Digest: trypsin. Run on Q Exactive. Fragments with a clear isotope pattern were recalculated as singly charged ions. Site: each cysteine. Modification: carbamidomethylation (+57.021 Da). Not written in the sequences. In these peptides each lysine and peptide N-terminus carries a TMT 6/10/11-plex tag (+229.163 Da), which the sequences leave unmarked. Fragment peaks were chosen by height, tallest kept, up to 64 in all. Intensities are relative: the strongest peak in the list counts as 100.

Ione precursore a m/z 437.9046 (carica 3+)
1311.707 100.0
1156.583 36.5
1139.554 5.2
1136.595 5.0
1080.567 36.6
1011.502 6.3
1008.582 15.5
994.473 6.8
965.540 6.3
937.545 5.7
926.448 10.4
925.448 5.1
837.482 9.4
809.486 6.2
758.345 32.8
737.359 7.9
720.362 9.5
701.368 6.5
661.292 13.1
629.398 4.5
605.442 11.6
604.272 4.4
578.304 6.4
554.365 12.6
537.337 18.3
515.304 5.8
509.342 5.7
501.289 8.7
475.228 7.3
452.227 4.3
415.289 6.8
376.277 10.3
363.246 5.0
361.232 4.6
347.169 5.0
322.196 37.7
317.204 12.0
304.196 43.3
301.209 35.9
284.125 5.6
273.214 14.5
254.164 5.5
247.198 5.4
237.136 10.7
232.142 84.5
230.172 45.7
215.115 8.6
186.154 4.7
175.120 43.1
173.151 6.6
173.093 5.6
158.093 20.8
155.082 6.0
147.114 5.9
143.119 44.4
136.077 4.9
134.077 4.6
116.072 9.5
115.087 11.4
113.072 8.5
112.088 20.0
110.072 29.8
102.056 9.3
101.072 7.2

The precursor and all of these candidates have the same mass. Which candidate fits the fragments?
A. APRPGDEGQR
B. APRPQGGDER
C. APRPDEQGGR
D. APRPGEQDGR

D: APRPGEQDGR. b and y ions with a match: 7 for A, 6 for B, 8 for C and 13 for D.

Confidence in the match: high
Assignments: 101.07 = immonium Q, 102.06 = immonium E, 112.09 = immonium R-NH3, 158.09 = y1-NH3+, 175.12 = y1+, 215.12 = y2-NH3+, 230.17 = intact tag, 232.14 = y2+, 273.21 = a1+, 284.13 = int PGE, 301.21 = b1+, 317.20 = b4-H2O++, 347.17 = y3+, 475.23 = y4+, 537.34 = b3-NH3+, 554.37 = b3+, 604.27 = y5+, 661.29 = y6+, 758.35 = y7+, 809.49 = a6+, 837.48 = b6+, 937.55 = a7+, 965.54 = b7+, 994.47 = y9-NH3+, 1011.50 = y9+, 1080.57 = b8+, 1311.71 = p+